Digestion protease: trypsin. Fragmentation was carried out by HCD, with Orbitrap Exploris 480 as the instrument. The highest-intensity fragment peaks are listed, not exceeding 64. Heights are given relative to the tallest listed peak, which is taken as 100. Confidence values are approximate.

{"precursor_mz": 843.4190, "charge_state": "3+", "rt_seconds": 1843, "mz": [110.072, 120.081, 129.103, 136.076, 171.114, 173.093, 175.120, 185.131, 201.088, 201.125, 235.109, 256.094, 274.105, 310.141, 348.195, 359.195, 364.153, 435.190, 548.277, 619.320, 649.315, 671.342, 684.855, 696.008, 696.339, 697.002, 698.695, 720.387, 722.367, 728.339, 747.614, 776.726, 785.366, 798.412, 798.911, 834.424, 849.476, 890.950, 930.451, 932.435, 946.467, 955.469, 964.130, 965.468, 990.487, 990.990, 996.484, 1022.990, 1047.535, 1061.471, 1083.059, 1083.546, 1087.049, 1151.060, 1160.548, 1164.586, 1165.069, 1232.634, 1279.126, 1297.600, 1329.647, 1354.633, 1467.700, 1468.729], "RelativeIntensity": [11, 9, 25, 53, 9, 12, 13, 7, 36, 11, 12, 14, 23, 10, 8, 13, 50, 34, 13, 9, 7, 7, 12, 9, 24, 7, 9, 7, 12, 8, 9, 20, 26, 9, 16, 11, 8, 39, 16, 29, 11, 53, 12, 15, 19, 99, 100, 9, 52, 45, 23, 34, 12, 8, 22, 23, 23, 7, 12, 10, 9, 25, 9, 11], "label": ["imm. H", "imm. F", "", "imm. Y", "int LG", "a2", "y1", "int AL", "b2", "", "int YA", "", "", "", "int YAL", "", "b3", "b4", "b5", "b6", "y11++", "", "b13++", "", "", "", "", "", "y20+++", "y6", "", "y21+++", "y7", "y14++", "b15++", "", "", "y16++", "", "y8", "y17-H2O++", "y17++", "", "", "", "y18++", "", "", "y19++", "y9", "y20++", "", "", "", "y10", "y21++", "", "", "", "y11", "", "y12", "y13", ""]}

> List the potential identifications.
AEYALAEGQKLGHVEFGGGEYFR [secure, 99%]